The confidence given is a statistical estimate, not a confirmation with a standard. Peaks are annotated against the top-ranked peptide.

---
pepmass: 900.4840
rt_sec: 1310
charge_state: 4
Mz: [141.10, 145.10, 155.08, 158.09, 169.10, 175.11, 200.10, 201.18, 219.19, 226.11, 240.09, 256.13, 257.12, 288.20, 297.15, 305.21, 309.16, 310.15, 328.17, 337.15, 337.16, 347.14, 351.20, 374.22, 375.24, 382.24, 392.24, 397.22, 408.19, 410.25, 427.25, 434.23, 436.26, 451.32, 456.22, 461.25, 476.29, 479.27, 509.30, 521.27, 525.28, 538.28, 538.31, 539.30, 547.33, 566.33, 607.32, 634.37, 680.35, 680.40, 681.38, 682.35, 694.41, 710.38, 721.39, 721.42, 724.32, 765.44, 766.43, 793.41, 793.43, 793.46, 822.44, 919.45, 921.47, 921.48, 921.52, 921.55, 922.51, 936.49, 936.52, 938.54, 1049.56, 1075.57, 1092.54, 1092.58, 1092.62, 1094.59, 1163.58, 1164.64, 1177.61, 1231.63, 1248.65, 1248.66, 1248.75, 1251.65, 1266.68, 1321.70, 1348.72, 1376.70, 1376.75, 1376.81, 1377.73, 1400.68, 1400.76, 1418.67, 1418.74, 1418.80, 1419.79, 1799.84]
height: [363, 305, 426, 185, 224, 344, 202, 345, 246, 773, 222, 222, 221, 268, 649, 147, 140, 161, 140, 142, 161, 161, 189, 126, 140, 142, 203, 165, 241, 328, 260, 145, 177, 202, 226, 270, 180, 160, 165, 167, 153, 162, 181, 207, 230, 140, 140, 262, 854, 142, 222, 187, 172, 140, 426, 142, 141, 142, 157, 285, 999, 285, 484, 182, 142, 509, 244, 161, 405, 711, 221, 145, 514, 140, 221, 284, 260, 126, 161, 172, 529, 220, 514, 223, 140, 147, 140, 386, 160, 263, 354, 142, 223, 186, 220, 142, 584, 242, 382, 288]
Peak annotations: y3 +LSR = 375.24, y5 +AT = 547.33, y7 +SS = 721.39, y8 +T = 822.44, y9 +N = 936.49, y11 +GV = 1092.58, y12 +A = 1163.58, y14 +AS = 1321.70, y15 +P = 1418.74, b1 +(+304.21)-S = 392.24, b2 +S = 479.27, b4 +SN = 680.35, b5 +I = 793.43, b6 +Q = 921.48, b7 +Q = 1049.56, b8 +Q = 1177.61, b9 +A = 1248.65, b10 +Q = 1376.70, y9-NH3 = 919.45, y26-H2O²⁺ = 1266.68, b9-NH3 = 1231.63, a3 = 538.31, a5 = 765.44, a10 = 1348.72, int PGLPA = 436.26, int QQQA = 456.22, tag ion = 305.21
Putative IDs: {"(+304.21)-SSSNIQQQAQPQALQPGLPASAGVNTSSATLSR": "99%"}
PTMs: an iTRAQ 8-plex tag on the N-terminus | Precursor error: +11.5 ppm | Matched intensity: 37% | Backbone bonds with an ion: 18 of 32 | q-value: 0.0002 | Taxon: Arachis hypogaea | Measured neutral mass: 3597.907 Da | Residues whose order the peaks leave open: S3-N4, P11-L18, A20-S21, G23-V24, A29-T30, L31-R33

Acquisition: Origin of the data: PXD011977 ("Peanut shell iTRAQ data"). Species: Arachis hypogaea. The sample was digested using trypsin. The instrument used was TripleTOF 5600.